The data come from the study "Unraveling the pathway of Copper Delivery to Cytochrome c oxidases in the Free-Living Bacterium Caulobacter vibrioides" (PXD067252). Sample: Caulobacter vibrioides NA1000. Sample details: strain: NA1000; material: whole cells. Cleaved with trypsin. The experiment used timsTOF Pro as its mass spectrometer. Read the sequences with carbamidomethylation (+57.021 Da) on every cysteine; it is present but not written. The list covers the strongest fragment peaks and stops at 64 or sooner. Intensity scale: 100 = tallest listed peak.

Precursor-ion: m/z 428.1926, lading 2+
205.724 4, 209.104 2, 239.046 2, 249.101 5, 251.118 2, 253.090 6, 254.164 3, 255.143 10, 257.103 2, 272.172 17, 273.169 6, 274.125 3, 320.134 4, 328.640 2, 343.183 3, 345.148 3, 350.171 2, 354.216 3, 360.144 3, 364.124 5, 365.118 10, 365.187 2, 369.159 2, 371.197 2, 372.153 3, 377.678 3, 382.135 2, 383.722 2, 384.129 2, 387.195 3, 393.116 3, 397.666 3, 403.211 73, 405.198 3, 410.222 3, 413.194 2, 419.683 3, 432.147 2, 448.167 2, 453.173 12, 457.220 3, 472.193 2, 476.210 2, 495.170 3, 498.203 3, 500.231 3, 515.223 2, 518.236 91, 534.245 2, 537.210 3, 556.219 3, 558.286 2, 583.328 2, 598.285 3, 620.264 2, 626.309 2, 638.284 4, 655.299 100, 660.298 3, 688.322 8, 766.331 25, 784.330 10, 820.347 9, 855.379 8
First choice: AEHDMPR
Reliability: 0.99
PTMs: none
Molecular formula: C34H54N12O12S
Calculated mass: 854.3705 Da
Precursor error: +0.2 ppm
Intensity explained: 68%
From protein: Myo-inositol catabolism protein IolB (iolB, A0A0H3C7W4)
Residues: 124-130
Species: Caulobacter vibrioides
Neutral mass: 854.371 Da
Order not fixed by the main ion series: A1-E2, P6-R7
Peak assignments: 272.17: y2; 403.21: y3; 518.24: y4; 655.30: y5; 453.17: b4; 255.14: y2-NH3; 500.23: y4-H2O; 766.33: y6-H2O; 320.13: b3-H2O; 419.68: prec-NH3++; 855.38: prec; 364.12: int EHD-H2O; 382.14: int EHD